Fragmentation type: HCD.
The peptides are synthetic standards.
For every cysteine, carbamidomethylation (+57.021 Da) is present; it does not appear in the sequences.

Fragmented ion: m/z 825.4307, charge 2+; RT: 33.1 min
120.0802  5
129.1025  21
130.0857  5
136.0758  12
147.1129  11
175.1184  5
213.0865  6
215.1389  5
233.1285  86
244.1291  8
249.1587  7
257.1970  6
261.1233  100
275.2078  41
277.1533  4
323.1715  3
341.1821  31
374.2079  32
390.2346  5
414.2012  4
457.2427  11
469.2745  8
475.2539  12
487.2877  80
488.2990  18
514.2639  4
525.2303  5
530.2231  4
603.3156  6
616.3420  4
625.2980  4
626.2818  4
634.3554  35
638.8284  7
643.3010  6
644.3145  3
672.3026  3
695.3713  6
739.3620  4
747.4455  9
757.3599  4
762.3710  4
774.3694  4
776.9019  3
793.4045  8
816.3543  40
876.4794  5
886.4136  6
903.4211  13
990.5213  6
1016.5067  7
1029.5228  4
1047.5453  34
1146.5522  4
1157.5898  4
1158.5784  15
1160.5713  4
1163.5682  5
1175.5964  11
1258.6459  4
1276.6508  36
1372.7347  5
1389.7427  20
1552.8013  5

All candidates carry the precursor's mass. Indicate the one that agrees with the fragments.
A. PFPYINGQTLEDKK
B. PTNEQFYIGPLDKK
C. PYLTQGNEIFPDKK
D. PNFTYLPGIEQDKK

Pick C, PYLTQGNEIFPDKK. Number of matched b and y ions: 5 for A, 5 for B, 24 for C and 5 for D.

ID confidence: firm, 99%
Annotation: 147.1129 (y1) | 275.2078 (y2) | 390.2346 (y3) | 487.2877 (y4) | 634.3554 (y5) | 747.4455 (y6) | 876.4794 (y7) | 990.5213 (y8) | 1047.5453 (y9) | 1175.5964 (y10) | 1276.6508 (y11) | 638.8284 (y11++) | 1389.7427 (y12) | 695.3713 (y12++) | 1552.8013 (y13) | 776.9019 (y13++) | 261.1233 (b2) | 374.2079 (b3) | 475.2539 (b4) | 603.3156 (b5) | 774.3694 (b7) | 903.4211 (b8) | 1016.5067 (b9) | 1163.5682 (b10) | 129.1025 (y1-H2O) | 130.0857 (y1-NH3) | 257.1970 (y2-H2O) | 469.2745 (y4-H2O) | 616.3420 (y5-H2O) | 1029.5228 (y9-H2O) | 1157.5898 (y10-H2O) | 1158.5784 (y10-NH3) | 1258.6459 (y11-H2O) | 457.2427 (b4-H2O) | 643.3010 (b6-NH3) | 757.3599 (b7-NH3) | 1146.5522 (b10-NH3) | 233.1285 (a2) | 213.0865 (internal PD) | 215.1389 (internal LT) | 244.1291 (internal DK) | 249.1587 (internal YL-CO) | 277.1533 (internal YL) | 341.1821 (internal PDK) | 414.2012 (internal GNEI) | 120.0802 (imm(F)) | 136.0758 (imm(Y))